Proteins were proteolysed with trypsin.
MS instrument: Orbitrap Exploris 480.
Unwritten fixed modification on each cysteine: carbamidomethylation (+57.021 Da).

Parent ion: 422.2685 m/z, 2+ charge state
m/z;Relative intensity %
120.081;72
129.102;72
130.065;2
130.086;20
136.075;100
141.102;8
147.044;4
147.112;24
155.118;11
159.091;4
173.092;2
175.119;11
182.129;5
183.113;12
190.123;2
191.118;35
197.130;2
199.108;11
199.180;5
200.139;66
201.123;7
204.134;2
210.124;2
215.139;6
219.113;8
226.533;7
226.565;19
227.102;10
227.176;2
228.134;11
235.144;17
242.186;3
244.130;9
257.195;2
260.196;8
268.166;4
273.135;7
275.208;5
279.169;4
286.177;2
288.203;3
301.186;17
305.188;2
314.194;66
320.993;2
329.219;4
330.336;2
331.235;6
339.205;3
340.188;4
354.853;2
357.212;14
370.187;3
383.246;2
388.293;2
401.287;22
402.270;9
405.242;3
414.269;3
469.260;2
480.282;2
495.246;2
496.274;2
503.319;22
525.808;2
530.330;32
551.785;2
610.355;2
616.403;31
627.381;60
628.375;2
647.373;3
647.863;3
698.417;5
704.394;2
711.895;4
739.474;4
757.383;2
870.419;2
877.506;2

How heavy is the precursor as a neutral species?
Neutral mass = 2 × (m/z − 1.00728) = 842.522 Da.

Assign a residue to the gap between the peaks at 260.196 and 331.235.
They sit 71.039 apart, and that matches alanine (A) (residue mass 71.037).

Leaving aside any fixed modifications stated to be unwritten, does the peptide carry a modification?
No, none to report.

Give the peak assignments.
[(147.112, "y1"), (260.196, "y2"), (331.235, "y3"), (402.270, "y4"), (503.319, "y5"), (616.403, "y6"), (228.134, "b2"), (129.102, "y1-H2O"), (130.086, "y1-NH3"), (242.186, "y2-H2O"), (210.124, "b2-H2O"), (496.274, "b5-NH3"), (200.139, "a2"), (244.130, "int(TAA)"), (268.166, "int(ITA-H2O)"), (286.177, "int(ITA)"), (357.212, "int(ITAA)")]

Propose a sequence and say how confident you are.
NIITAALK, probability 99%